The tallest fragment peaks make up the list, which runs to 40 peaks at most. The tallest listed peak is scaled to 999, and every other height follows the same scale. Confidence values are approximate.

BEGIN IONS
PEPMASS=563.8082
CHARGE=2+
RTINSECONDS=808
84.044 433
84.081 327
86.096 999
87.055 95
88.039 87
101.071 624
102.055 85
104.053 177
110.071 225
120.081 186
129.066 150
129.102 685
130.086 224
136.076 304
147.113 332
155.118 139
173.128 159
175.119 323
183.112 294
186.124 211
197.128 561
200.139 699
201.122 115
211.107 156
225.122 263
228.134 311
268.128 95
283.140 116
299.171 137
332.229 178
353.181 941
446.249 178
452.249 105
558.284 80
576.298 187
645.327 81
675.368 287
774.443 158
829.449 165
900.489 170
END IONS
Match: [Gln->pyro-Glu]-QIQVVEDGKK (high)
Mods: cyclisation to pyroglutamate on the N-terminus; Molecular formula: C49H83N13O17; Share of listed intensity explained: 69%; Observed mass: 1125.602 Da
Peaks accounted for: 86.096: immonium L/I | 353.181: b3 | 200.139: int(QV-CO) | 129.102: y1-H2O | 101.071: immonium Q | 197.128: a2 | 84.044: a1 | 147.113: y1 | 84.081: immonium K-NH3 | 228.134: int(QV) | 675.368: y6 | 225.122: b2 | 130.086: y1-NH3 | 186.124: int(GK) | 576.298: y5 | 332.229: y3 | 452.249: b4 | 88.039: immonium D | 102.055: immonium E | 558.284: y5-H2O

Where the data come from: enzyme=trypsin. Instrument = Q Exactive; fragmentation = HCD.